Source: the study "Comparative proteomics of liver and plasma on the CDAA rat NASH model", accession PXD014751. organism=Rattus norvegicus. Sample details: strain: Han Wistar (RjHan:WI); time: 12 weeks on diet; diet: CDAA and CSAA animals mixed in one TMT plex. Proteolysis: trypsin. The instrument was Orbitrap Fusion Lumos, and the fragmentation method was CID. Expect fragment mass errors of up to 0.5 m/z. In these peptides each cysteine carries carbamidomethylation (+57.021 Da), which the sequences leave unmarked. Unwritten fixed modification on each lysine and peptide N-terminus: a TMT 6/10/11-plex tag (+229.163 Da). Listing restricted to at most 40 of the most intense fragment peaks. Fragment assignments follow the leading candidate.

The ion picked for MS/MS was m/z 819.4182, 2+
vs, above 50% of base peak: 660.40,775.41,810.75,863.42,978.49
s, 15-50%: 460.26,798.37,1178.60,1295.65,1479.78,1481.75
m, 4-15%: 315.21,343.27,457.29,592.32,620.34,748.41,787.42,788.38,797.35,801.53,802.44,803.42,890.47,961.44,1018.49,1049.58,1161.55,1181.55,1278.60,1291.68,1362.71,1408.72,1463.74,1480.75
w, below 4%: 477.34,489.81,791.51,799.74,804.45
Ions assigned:
| m/z | ion |
|---|---|
| 315.21 | a1 |
| 343.27 | b1 |
| 457.29 | b2 |
| 460.26 | y4 |
| 592.32 | a3 |
| 620.34 | b3 |
| 660.40 | y6 |
| 748.41 | b4 |
| 775.41 | y7 |
| 810.75 | precursor-18^2+ |
| 863.42 | b5 |
| 890.47 | y8 |
| 961.44 | b6-17 |
| 978.49 | b6 |
| 1018.49 | y9 |
| 1049.58 | b7 |
| 1161.55 | b8-17 |
| 1178.60 | b8 |
| 1181.55 | y10 |
| 1278.60 | y11-17 |
| 1291.68 | b9 |
| 1295.65 | y11 |
| 1362.71 | b10 |
| 1463.74 | b11 |
Proposed peptides:
  INYQDDAELATR | 99%
Elemental formula: C67[13C]4H113N18[15N]O25
Intensity explained: 81%
Cleavages seen: 11 of 11
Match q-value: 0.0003
Precursor neutral mass: 1636.822 Da
Cleavage: one end was not made by the enzyme